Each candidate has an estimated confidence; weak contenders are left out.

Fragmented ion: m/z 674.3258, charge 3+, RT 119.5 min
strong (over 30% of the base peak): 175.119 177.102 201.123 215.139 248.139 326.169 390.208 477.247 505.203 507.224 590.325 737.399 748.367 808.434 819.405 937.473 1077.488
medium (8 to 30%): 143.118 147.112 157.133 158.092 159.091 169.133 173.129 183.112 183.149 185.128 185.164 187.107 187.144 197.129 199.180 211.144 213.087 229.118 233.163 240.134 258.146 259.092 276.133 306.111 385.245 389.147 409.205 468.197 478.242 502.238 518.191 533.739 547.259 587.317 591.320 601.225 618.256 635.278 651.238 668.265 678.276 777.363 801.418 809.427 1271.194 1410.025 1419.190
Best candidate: [Carbamidomethyl]-FAGGDYTTTIEAFISASGR, probability 70% / something unlisted, probability 30%
Precursor neutral mass: 2019.956 Da
What each peak is: y5 477.247 | y1 175.119 | y7 737.399 | a2 248.139 | a1 177.102 | y9 937.473 | y8 808.434 | y4 390.208 | y6 590.325 | b5 505.203 | b2 276.133 | y1-NH3 158.092 | b6 668.265

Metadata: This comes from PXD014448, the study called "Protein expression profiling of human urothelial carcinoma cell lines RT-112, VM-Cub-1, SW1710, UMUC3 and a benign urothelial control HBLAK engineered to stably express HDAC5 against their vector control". Biological source: Homo sapiens. Cells lysed in urea/thiourea/CHAPS buffer, proteins stacked in acrylamide gel, in-gel trypsin digestion; label-free LC-MS on Ultimate 3000 RSLC with 2 h gradient and Q Exactive Plus, data-dependent top10; MaxQuant LFQ. Sample details: strain: SW1710; material: cultured cells; genotype: HDAC5 overexpression (lentiviral); health: urothelial carcinoma; medium: DMEM GlutaMAX with 10% fetal calf serum. enzyme=trypsin. Fragmentation technique: HCD.